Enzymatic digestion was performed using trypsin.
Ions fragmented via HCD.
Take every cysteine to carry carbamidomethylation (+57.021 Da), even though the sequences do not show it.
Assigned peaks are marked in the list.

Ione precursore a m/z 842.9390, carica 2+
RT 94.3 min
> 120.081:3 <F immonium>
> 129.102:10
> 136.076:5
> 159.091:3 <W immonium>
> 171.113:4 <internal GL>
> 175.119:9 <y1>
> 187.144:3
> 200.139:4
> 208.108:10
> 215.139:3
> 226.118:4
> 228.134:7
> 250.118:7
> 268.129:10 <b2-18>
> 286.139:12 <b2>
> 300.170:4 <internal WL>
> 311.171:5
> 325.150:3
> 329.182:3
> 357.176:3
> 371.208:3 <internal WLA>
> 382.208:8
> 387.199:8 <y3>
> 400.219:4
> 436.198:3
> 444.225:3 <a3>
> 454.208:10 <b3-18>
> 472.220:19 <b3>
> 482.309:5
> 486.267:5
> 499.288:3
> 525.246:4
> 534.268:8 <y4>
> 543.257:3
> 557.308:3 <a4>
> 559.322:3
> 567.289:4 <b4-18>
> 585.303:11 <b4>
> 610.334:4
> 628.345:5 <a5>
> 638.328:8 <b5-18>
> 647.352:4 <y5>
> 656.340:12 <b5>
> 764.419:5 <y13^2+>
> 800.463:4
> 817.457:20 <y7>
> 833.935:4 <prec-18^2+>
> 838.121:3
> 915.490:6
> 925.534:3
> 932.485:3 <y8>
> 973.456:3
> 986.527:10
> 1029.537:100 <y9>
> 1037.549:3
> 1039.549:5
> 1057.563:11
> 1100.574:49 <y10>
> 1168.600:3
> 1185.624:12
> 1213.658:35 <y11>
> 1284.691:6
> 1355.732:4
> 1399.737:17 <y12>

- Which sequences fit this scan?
  [Acetyl]-DKWLAPDGLIFPDR - 99%

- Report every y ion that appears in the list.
  y1, y3, y4, y5, y7, y8, y9, y10, y11, y12 and y13.